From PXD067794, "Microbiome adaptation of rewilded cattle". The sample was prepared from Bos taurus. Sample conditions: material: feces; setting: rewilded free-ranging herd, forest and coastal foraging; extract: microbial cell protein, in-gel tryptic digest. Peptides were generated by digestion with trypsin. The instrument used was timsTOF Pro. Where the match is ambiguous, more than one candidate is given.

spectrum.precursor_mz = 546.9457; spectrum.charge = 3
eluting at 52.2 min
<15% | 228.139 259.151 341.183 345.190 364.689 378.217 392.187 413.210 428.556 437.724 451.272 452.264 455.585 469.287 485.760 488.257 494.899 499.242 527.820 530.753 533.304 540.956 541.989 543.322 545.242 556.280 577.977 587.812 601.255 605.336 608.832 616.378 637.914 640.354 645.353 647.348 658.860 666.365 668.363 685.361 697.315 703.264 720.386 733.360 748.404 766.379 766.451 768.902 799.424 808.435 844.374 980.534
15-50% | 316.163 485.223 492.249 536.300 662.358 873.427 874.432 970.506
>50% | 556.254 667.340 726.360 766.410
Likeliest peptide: THLVSEVFGIAM(+15.99)YR (confidence 99%)
Modified residues: oxidation on M12
Elemental formula: C74H115N19O21S
Calculated monoisotopic mass: 1637.8236 Da
Precursor error: -5.1 ppm
Share of listed intensity explained: 50%
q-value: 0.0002
Matched peaks:
556.254: y(4)+
726.360: y(6)+
766.410: b(7)+
667.340: b(6)+
662.358: y(6)-CH4SO+
485.223: y(3)+
970.506: b(9)+
873.427: y(7)+
451.272: b(4)+
485.760: b(9)++
748.404: b(7)-H2O+
605.336: y(5)-CH4SO+